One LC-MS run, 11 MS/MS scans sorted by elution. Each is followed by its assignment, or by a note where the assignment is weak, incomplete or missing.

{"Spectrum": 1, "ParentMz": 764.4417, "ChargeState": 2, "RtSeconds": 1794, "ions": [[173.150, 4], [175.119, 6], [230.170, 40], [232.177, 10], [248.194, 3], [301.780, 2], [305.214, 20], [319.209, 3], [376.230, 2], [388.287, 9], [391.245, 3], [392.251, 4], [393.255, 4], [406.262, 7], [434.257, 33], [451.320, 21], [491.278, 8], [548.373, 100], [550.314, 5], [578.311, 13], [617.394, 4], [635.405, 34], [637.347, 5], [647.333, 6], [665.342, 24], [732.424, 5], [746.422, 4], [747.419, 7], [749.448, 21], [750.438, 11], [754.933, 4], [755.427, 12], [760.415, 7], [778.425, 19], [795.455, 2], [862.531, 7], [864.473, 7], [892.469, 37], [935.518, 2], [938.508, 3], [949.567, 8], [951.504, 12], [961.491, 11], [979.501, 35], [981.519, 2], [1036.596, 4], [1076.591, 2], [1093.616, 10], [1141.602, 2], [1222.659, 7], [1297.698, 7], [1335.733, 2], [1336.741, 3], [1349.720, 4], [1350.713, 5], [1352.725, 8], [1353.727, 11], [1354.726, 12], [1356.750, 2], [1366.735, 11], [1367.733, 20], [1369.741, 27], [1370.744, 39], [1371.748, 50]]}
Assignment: (+304.21)-EGSSLNSPK(+304.21) via the M+1 peak
Reliability: high
Chemical formula: C53[13C]14H113N13[15N]4O22
Ion assignments: y1 +K(+304.21) 451.32, y2 +P 548.37, y3 +S 635.41, y4 +N 749.45, y5 +L 862.53, y6 +S 949.57, y7 +S 1036.60, y8 +G 1093.62, b1 +(+304.21)-E 434.26, b2 +G 491.28, b3 +S 578.31, b4 +S 665.34, b5 +L 778.43, b6 +N 892.47, b7 +S 979.50, y3-H2O 617.39, y4-NH3 732.42, y8-NH3 1076.59, b4-H2O 647.33, b5-H2O 760.42, b7-H2O 961.49, a1 406.26, a3 550.31, a4 637.35, a6 864.47, a7 951.50, precursor-H2O²⁺ 754.93, precursor-NH3²⁺ 755.43, whole tag 305.21

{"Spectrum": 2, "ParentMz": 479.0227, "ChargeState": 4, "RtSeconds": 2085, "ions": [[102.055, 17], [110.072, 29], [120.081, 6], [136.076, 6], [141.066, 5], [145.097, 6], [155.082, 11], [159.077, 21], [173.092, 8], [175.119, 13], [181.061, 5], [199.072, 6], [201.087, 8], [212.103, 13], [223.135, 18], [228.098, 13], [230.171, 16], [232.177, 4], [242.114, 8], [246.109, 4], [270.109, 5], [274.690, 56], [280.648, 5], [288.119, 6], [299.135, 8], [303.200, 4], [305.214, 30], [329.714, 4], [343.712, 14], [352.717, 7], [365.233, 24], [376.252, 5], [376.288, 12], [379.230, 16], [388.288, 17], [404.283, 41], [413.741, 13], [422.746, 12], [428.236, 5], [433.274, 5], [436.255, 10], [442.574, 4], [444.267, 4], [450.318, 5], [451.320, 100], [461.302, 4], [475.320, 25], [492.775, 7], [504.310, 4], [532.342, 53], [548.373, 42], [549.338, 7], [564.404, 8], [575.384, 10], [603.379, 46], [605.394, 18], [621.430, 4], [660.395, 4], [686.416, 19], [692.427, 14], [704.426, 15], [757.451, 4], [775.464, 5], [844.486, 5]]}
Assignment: (+304.21)-VAGATASASAESGPK(+304.21) via the M+1 peak
Reliability: high
Chemical formula: C69[13C]14H140N18[15N]4O28
Ion assignments: y1 +K(+304.21) 451.32, y2 +P 548.37, y2²⁺ 274.69, y3 +G 605.39, y3²⁺ 303.20, y4 +S 692.43, b1 +(+304.21)-V 404.28, b2 +A 475.32, b3 +G 532.34, b4 +A 603.38, b5 +T 704.43, b6 +A 775.46, b5-H2O 686.42, b6-H2O 757.45, b7-H2O 844.49, a1 376.29, a4 575.38, internal AS-H2O 141.07, internal AT-CO 145.10, internal GP 155.08, internal AS 159.08, internal AT 173.09, internal AE 201.09, internal SAS-H2O 228.10, internal SGP 242.11, internal SAS 246.11, internal SAE-H2O 270.11, internal SAE 288.12, immonium E 102.06, whole tag 305.21

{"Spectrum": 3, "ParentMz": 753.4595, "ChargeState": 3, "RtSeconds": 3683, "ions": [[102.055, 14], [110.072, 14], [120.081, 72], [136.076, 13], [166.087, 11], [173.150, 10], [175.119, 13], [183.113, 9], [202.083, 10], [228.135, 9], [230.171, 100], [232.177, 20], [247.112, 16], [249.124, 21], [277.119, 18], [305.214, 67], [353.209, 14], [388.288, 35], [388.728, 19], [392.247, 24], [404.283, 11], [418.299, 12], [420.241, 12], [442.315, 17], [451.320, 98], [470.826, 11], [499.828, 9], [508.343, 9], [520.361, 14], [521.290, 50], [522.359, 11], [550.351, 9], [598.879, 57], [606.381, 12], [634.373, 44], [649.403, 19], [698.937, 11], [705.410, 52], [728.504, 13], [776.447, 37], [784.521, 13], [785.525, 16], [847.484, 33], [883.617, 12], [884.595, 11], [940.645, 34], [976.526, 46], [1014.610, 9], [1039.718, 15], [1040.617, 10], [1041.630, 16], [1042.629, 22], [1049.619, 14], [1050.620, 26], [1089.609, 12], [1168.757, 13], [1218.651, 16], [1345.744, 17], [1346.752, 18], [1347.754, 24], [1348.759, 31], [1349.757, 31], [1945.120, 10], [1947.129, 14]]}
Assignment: (+304.21)-SEIAAAEIEVGK(+304.21)K(+304.21) via the M+1 peak
Reliability: high
Chemical formula: C82[13C]21H176N18[15N]6O30
Ion assignments: y1 +K(+304.21) 451.32, y2 +K(+304.21) 883.62, y2²⁺ 442.32, y3 +G 940.65, y3²⁺ 470.83, y4 +V 1039.72, y4²⁺ 520.36, y5 +E 1168.76, b1 +(+304.21)-S 392.25, b2 +E 521.29, b3 +I 634.37, b4 +A 705.41, b5 +A 776.45, b6 +A 847.48, b7 +E 976.53, b8 +I 1089.61, b9 +E 1218.65, a3 606.38, immonium E 102.06, whole tag 305.21

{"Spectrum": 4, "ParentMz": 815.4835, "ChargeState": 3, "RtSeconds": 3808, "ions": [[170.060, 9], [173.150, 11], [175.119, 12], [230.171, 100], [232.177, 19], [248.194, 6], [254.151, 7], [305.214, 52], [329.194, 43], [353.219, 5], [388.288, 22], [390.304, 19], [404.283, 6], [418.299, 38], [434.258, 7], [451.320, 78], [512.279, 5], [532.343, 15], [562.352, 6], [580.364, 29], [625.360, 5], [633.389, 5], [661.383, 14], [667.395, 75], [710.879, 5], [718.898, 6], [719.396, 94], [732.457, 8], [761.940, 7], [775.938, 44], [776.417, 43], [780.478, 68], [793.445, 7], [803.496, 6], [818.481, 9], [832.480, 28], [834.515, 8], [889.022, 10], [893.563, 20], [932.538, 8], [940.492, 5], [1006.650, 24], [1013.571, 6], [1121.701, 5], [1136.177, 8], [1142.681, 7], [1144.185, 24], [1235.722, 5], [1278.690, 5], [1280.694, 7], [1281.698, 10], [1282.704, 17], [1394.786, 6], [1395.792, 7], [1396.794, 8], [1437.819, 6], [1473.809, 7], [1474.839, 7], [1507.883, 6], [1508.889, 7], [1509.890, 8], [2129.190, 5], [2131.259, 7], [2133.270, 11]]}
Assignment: (+304.21)-LNEDK(+304.21)NDLILSEK(+304.21) via the M+1 peak
Reliability: high
Chemical formula: C89[13C]21H186N20[15N]6O34
Ion assignments: y1 +K(+304.21) 451.32, y2 +E 580.36, y3 +S 667.40, y4 +L 780.48, y5 +I 893.56, y6 +L 1006.65, y8 +ND 1235.72, y9²⁺ +K(+304.21) 834.52, y12²⁺ +NED 1013.57, b1 +(+304.21)-L 418.30, b2 +N 532.34, b3 +E 661.38, b4 +D 776.42, b7²⁺ +K(+304.21)ND 719.40, b8²⁺ +L 775.94, b9²⁺ +I 832.48, b10²⁺ +L 889.02, b11²⁺ +S 932.54, y2-H2O 562.35, b7-NH3²⁺ 710.88, a1 390.30, a3 633.39, whole tag 305.21

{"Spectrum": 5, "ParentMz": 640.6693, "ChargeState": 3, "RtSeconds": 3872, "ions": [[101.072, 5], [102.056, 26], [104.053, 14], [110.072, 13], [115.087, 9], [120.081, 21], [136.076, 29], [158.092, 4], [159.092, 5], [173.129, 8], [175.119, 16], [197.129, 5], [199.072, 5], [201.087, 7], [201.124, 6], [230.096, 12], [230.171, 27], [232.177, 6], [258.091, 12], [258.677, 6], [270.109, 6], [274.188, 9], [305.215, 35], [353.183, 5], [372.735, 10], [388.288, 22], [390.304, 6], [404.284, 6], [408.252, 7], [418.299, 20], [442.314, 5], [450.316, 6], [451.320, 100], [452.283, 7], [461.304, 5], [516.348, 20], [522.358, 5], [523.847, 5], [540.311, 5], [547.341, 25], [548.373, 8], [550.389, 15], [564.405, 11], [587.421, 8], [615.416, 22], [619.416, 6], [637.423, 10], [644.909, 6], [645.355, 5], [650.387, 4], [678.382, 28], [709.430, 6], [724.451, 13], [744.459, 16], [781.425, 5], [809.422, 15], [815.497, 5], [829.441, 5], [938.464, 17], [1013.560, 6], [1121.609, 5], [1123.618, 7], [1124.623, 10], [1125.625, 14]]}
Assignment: (+304.21)-LEMMEPC(+57.02)SSVK(+304.21) via the M+1 peak
Reliability: high
Chemical formula: C69[13C]14H141N15[15N]4O25S3
Ion assignments: y1 +K(+304.21) 451.32, y2 +V 550.39, y3 +S 637.42, y4 +S 724.45, b1 +(+304.21)-L 418.30, b2 +E 547.34, b3 +M 678.38, b4 +M 809.42, b5 +E 938.46, y3-H2O 619.42, a1 390.30, a3 650.39, a4 781.43, immonium E 102.06, immonium M 104.05, whole tag 305.22

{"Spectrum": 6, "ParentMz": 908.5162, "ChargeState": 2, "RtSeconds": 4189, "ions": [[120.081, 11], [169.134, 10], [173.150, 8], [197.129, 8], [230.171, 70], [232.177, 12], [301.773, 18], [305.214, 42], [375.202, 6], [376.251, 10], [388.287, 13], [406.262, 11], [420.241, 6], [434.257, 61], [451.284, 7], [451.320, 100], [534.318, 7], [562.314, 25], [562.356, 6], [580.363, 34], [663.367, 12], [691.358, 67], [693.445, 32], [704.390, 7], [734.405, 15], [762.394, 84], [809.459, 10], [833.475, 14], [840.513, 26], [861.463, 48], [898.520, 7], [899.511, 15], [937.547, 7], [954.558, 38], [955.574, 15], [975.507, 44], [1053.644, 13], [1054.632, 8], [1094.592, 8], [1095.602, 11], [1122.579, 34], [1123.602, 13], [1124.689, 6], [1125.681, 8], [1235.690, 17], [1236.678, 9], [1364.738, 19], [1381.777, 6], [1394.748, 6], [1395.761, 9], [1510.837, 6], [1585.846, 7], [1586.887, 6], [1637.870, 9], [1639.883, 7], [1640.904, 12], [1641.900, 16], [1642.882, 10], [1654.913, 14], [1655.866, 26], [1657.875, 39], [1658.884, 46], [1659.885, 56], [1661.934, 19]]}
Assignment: (+304.21)-EQEAVNFLEK(+304.21) via the M+1 peak
Reliability: high
Chemical formula: C69[13C]14H133N15[15N]4O25
Ion assignments: y1 +K(+304.21) 451.32, y2 +E 580.36, y3 +L 693.45, y4 +F 840.51, y5 +N 954.56, y9 1381.78, b1 +(+304.21)-E 434.26, b2 +Q 562.31, b3 +E 691.36, b4 +A 762.39, b5 +V 861.46, b6 +N 975.51, b7 +F 1122.58, y2-H2O 562.36, y8-H2O 1235.69, y8-NH3 1236.68, y9-NH3 1364.74, a1 406.26, a2 534.32, a3 663.37, a4 734.41, internal NFL 375.20, immonium F 120.08, whole tag 305.21

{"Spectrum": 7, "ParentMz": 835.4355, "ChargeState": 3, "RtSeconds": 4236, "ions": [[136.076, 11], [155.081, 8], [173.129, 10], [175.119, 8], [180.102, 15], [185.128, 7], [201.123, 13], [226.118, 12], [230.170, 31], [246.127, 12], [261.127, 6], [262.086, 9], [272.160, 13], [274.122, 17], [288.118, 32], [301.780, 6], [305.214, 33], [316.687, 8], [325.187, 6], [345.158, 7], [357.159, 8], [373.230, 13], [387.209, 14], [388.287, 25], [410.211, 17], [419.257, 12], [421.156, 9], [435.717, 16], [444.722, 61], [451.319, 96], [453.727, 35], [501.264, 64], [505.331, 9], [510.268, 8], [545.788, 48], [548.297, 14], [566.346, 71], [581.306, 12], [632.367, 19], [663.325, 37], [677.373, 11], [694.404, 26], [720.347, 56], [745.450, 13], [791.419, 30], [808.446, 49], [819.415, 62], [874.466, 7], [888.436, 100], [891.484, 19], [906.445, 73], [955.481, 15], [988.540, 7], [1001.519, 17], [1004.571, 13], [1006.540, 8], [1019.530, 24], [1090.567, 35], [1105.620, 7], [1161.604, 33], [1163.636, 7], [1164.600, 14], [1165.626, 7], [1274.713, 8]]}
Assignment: (+304.21)-NEDGVSIAALC(+57.02)LM(+15.99)NQDK(+304.21) via the M+2 peak
Reliability: high
Chemical formula: C92[13C]14H178N24[15N]4O36S2
Ion assignments: y1 +K(+304.21) 451.32, y2 +D 566.35, y3 +Q 694.40, y4 +N 808.45, y5 +M(+15.99) 955.48, b1 +(+304.21)-N 419.26, b2 +E 548.30, b3 +D 663.33, b4 +G 720.35, b5 +V 819.42, b6 +S 906.45, b7 +I 1019.53, b8 +A 1090.57, b9 +A 1161.60, y3-NH3 677.37, y4-NH3 791.42, y5-CH4SO 891.48, y6-CH4SO 1004.57, y7-CH4SO 1164.60, b6-H2O 888.44, b7-H2O 1001.52, internal SI-CO 173.13, internal IA 185.13, internal SI 201.12, internal LC(+57.02)-CO 246.13, internal LM(+15.99) 261.13, internal M(+15.99)N 262.09, internal SIA 272.16, internal LC(+57.02) 274.12, internal ALC(+57.02) 345.16, internal C(+57.02)LM(+15.99) 421.16, whole tag 305.21

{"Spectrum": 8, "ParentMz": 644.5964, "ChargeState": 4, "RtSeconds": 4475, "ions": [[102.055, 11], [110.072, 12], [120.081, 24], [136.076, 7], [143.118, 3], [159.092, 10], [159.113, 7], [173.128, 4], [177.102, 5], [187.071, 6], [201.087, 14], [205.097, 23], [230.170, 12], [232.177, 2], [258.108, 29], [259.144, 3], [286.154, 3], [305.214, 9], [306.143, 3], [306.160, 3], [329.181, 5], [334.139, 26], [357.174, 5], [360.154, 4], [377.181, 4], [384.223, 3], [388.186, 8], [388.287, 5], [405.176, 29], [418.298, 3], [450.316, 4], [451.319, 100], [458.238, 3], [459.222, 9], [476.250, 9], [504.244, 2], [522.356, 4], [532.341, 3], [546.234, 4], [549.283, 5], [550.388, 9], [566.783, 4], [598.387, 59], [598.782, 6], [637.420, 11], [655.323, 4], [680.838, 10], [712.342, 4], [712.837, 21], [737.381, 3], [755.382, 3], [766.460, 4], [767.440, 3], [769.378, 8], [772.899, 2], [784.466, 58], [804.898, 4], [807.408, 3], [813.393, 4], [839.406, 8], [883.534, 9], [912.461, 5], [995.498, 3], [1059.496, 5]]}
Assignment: (+304.21)-EDYTVM(+15.99)HLDLASLESVK(+304.21) via the M+1 peak
Reliability: high
Chemical formula: C101[13C]14H186N22[15N]4O37S
Ion assignments: y1 +K(+304.21) 451.32, y2 +V 550.39, y3 +S 637.42, y4 +E 766.46, b2 +(+304.21)-ED 549.28, b3 +Y 712.34, b4 +T 813.39, b5 +V 912.46, b6 +M(+15.99) 1059.50, b7²⁺ +H 598.78, b8²⁺ +L 655.32, b9²⁺ +D 712.84, b10²⁺ +L 769.38, b11²⁺ +A 804.90, b6-CH4SO 995.50, b12-H2O²⁺ 839.41, immonium E 102.06, immonium H 110.07, immonium Y 136.08, whole tag 305.21

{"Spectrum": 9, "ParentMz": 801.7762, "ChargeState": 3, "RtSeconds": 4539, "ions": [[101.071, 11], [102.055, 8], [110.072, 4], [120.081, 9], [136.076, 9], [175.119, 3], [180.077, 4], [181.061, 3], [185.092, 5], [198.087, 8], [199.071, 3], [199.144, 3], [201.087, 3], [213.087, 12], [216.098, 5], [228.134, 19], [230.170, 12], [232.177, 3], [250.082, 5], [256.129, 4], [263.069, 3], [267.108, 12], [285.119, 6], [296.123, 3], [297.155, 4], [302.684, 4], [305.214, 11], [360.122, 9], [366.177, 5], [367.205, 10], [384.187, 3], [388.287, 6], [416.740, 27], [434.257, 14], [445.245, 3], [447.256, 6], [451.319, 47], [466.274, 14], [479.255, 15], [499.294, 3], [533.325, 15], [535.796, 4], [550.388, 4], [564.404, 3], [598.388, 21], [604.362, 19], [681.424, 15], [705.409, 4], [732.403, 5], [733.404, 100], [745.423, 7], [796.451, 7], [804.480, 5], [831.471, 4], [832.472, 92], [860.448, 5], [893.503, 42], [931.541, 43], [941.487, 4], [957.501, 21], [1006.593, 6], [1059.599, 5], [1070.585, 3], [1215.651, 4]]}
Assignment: (+304.21)-EVAEVVQSSVLPDM(+15.99)FK(+304.21) via the M+1 peak
Reliability: high
Chemical formula: C95[13C]14H178N20[15N]4O33S
Taxon: Arabidopsis thaliana
Ion assignments: y1 +K(+304.21) 451.32, y2 +F 598.39, y3 +M(+15.99) 745.42, y4 +D 860.45, y5 +P 957.50, y5²⁺ 479.26, y6 +L 1070.59, y6²⁺ 535.80, b1 +(+304.21)-E 434.26, b2 +V 533.33, b3 +A 604.36, b4 +E 733.40, b5 +V 832.47, b6 +V 931.54, b7 +Q 1059.60, y3-CH4SO 681.42, y4-CH4SO 796.45, y5-CH4SO 893.50, y5-CH4SO²⁺ 447.26, y6-CH4SO 1006.59, b9-H2O 1215.65, a4 705.41, a5 804.48, internal PD-CO 185.09, internal QS-H2O 198.09, internal VV 199.14, internal AE 201.09, internal PD 213.09, internal QS 216.10, internal VQ 228.13, internal DM(+15.99) 263.07, internal PDM(+15.99) 360.12, immonium Q 101.07, immonium E 102.06, immonium F 120.08, whole tag 305.21

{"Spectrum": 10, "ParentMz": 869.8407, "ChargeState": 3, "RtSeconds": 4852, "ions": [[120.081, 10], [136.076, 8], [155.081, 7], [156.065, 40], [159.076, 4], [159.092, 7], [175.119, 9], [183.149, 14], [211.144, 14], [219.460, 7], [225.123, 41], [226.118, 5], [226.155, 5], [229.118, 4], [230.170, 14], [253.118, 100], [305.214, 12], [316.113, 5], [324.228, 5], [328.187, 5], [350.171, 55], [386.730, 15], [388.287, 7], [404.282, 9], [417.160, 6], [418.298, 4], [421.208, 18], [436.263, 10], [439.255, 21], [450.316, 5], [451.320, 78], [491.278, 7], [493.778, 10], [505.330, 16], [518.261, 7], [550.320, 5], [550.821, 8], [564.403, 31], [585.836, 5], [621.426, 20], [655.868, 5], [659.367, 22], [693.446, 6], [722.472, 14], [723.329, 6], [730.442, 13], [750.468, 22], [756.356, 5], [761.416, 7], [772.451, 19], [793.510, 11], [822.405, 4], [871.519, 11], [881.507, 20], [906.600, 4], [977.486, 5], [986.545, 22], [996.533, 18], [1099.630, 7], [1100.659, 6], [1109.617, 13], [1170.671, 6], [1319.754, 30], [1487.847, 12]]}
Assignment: (+304.21)-DAPALVDLATGQEILATGIK(+304.21) via the M+3 peak
Reliability: low
Close rivals: (+304.21)-DAPALVDLATGQ(+0.98)EILATGIK(+304.21) via the M+2 peak (low)
Deamidation and a 13C precursor both add about 1 Da.
Ion assignments under the best match: y1 +K(+304.21) 451.32, y2 +I 564.40, y3 +G 621.43, y4 +T 722.47, y5 +A 793.51, y6 +L 906.60, b2 +(+304.21)-DA 491.28, b4 +PA 659.37, b5 +L 772.45, b6 +V 871.52, b7 +D 986.55, b8 +L 1099.63, b9 +A 1170.67, internal LVD 328.19, whole tag 305.21

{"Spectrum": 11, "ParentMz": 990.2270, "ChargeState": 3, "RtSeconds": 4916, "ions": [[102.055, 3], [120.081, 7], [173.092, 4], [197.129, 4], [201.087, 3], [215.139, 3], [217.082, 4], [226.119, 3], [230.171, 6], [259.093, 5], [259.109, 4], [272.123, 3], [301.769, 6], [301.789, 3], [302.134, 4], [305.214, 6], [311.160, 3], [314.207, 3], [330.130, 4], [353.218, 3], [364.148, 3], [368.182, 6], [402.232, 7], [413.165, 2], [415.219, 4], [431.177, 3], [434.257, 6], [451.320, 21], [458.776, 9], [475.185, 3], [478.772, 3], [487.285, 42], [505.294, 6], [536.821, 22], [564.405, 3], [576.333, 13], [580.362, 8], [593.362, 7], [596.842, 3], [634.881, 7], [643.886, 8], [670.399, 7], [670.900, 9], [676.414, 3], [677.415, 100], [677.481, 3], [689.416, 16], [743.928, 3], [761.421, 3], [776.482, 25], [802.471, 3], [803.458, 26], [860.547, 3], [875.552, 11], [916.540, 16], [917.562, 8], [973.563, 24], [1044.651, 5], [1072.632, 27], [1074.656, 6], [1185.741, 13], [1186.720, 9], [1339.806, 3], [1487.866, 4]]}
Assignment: (+304.21)-EAALNLGVLTAEEFDTLVVPEK(+304.21) via the M+2 peak
Reliability: high
Chemical formula: C122[13C]14H222N26[15N]4O42
Ion assignments: y1 +K(+304.21) 451.32, y2 +E 580.36, y3 +P 677.42, y4 +V 776.48, y5 +V 875.55, b1 +(+304.21)-E 434.26, b2 +A 505.29, b3 +A 576.33, b4 +L 689.42, b5 +N 803.46, b6 +L 916.54, b7 +G 973.56, b8 +V 1072.63, b2-H2O 487.29, internal TA 173.09, internal VP 197.13, internal AE 201.09, internal LT 215.14, internal DT 217.08, internal EE 259.09, internal TAE 302.13, internal VLT 314.21, internal AEE 330.13, internal FDT 364.15, internal LTAE 415.22, internal TAEE 431.18, immonium E 102.06, immonium F 120.08, whole tag 305.21

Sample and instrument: Sampled organism(s): Arabidopsis thaliana. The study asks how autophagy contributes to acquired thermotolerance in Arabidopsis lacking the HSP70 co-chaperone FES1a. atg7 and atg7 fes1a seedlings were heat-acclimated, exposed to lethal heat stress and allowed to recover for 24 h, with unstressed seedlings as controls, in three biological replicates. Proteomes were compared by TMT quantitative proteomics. Sample details: material: seedlings; medium: MS solid medium. Peptides were produced with trypsin as the protease. Spectra from Q Exactive HF, fragmentation method HCD.